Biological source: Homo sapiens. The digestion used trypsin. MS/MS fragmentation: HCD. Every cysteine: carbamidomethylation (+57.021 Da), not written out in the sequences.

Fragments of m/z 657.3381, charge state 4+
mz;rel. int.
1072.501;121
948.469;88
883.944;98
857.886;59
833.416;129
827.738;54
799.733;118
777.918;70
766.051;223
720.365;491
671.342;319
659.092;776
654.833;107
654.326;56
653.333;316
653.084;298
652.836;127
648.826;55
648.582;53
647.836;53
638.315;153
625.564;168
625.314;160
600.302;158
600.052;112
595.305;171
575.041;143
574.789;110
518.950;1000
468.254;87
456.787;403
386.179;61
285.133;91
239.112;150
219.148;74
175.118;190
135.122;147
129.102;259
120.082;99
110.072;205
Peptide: KTTHFVEGGDAGNREDQINRLIR
Confidence: probable
Molecular formula: C110H180N38O37
Calculated monoisotopic mass: 2625.3372 Da
Mass error: -5.3 ppm
Source protein: Large ribosomal subunit protein uL30 (RPL7, P18124)
Fragment annotation:
- 175.118: y1
- 456.787: y7(2+)
- 777.918: y13(2+)
- 518.950: y13(3+)
- 595.305: y16(3+)
- 638.315: y17(3+)
- 671.342: y18(3+)
- 720.365: y19(3+)
- 766.051: y20(3+)
- 574.789: y20(4+)
- 799.733: y21(3+)
- 600.052: y21(4+)
- 833.416: y22(3+)
- 625.314: y22(4+)
- 468.254: b4
- 1072.501: b10
- 857.886: b16(2+)
- 883.944: y16-17(2+)
- 948.469: y17-17(2+)
- 652.836: precursor-18(4+)
- 653.084: precursor-17(4+)
- 239.112: internal TH
- 285.133: internal HF
- 386.179: internal THF
- 110.072: Imm-H
- 120.082: Imm-F
- 575.041: y20(4+) isotope
- 600.302: y21(4+) isotope
- 625.564: y22(4+) isotope
- 653.333: precursor-17(4+) isotope